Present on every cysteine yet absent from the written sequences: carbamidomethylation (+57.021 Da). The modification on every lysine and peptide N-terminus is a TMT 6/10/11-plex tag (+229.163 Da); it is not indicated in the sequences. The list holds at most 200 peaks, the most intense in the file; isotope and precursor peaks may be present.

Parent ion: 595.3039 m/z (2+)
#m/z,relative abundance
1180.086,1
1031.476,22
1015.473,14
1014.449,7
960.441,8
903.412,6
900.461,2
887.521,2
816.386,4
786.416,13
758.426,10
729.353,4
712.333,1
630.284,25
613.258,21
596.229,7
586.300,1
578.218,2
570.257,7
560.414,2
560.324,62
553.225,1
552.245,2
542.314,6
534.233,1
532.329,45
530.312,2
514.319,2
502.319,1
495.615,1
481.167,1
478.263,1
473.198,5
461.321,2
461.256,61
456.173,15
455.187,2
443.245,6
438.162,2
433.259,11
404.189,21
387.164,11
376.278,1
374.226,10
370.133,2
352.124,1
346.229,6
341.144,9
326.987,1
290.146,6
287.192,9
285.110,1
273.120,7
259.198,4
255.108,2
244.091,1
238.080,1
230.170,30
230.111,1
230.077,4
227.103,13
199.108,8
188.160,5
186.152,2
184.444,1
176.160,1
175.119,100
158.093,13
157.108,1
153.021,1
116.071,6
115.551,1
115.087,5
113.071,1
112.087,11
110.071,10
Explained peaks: y1 175.119, y2 290.146, y3 404.189, y5 630.284, y6 729.353, y7 816.386, y8 903.412, b1 287.192, b2 374.226, b3 461.256, b4 560.324, b6 786.416, b7 900.461, y1-H2O 157.108, y1-NH3 158.093, y2-NH3 273.120, y3-NH3 387.164, y5-NH3 613.258, y6-NH3 712.333, b3-H2O 443.245, b4-H2O 542.314, a1 259.198, a2 346.229, a3 433.259, a4 532.329, a6 758.426, precursor-H2O++ 586.300, int PE-CO 199.108, int PE 227.103, int ND 230.077, int EN 244.091, int PEN 341.144, int PEND 456.173, R-NH3 immonium 112.087, cleaved tag 230.170
Suggested sequence: GSSVPENDR
Confidence: secure
Competing matches: none close
Modifications: only the fixed ones
Formula: C45[13C]4H81N14[15N]O19
Bond coverage: 7 of 8
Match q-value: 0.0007
From protein: Mitogen-activated protein kinase kinase kinase 4 (MAP3K4, Q9Y6R4)
Position in protein: 1226-1234
Species: Homo sapiens

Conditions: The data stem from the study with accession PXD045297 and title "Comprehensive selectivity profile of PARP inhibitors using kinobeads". Species: Homo sapiens. Sample conditions: material: lysate mix of HEK293, K-562, HepG2 cells and placenta; method: kinobeads pull-down, TMT labelled. The peptides result from digestion with trypsin.